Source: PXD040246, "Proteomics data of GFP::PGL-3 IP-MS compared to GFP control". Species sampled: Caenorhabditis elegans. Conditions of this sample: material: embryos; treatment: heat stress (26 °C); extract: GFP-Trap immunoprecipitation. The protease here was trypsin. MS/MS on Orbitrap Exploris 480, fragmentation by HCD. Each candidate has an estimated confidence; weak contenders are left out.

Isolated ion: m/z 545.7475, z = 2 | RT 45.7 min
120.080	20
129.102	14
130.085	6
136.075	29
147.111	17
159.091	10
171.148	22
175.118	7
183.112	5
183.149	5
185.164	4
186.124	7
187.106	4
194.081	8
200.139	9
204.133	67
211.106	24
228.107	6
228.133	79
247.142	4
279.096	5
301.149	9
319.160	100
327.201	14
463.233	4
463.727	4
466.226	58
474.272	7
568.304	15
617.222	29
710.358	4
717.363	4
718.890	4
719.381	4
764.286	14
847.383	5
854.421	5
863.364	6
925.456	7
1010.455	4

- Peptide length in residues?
  It has 9 residues.

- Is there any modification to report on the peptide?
  Yes, the peptide carries trioxidation on C5.

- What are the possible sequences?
  VQVFC[Trioxidation]FDGK (strong)

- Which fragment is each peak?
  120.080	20 imm(F)
129.102	14 y1-H2O
130.085	6 y1-NH3
136.075	29 ?
147.111	17 y1
159.091	10 ?
171.148	22 ?
175.118	7 ?
183.112	5 ?
183.149	5 ?
185.164	4 ?
186.124	7 y2-H2O
187.106	4 y2-NH3
194.081	8 ?
200.139	9 a2
204.133	67 y2
211.106	24 b2-NH3
228.107	6 ?
228.133	79 b2
247.142	4 int(VF)
279.096	5 ?
301.149	9 y3-H2O
319.160	100 y3
327.201	14 b3
463.233	4 ?
463.727	4 ?
466.226	58 y4
474.272	7 b4
568.304	15 ?
617.222	29 y5
710.358	4 ?
717.363	4 ?
718.890	4 ?
719.381	4 ?
764.286	14 y6
847.383	5 ?
854.421	5 ?
863.364	6 y7
925.456	7 ?
1010.455	4 ?

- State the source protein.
  Eukaryotic translation initiation factor 4C (eif-1.a, Q9TXU7), residues 47 to 55.

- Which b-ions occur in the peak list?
  b2, b3 and b4.

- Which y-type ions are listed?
  y1, y2, y3, y4, y5, y6 and y7.